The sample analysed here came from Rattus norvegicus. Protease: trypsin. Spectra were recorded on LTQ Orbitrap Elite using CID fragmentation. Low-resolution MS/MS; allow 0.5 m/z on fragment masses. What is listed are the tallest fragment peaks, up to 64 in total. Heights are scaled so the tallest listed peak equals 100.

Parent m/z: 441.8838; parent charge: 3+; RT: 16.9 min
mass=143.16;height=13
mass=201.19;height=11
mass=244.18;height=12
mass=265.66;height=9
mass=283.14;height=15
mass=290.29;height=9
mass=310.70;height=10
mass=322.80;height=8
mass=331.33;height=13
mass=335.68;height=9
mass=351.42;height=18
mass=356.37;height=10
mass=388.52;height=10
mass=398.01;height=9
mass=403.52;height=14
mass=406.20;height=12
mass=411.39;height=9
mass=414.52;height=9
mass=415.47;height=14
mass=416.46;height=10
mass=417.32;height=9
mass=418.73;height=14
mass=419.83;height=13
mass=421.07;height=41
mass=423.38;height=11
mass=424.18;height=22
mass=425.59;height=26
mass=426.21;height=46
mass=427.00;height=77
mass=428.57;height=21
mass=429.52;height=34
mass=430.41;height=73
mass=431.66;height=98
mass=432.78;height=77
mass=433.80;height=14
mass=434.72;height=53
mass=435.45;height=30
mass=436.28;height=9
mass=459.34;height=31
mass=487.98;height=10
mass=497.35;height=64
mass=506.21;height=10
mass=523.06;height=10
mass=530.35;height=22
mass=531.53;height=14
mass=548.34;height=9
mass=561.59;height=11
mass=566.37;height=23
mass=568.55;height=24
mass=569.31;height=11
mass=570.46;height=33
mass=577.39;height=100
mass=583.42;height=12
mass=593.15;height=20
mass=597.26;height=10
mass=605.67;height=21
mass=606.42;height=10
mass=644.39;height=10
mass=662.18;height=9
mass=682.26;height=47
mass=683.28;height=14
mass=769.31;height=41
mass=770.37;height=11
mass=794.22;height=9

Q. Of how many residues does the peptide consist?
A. Peptide length = 11 residues.

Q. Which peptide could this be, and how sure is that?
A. (cam)-IC(cam)DFSNASKPK
How sure: highly likely, 85%

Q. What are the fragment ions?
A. 143.16 (a1), 244.18 (y2), 265.66 (y5²⁺), 322.80 (y6²⁺), 398.01 (b6²⁺), 459.34 (y4), 497.35 (y9²⁺), 530.35 (y5), 577.39 (y10²⁺), 593.15 (b4), 644.39 (y6), 794.22 (b6)

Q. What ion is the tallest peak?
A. mz=577.39; ion=y10²⁺; description=the last 10 residues (CDFSNASKPK), charge 2+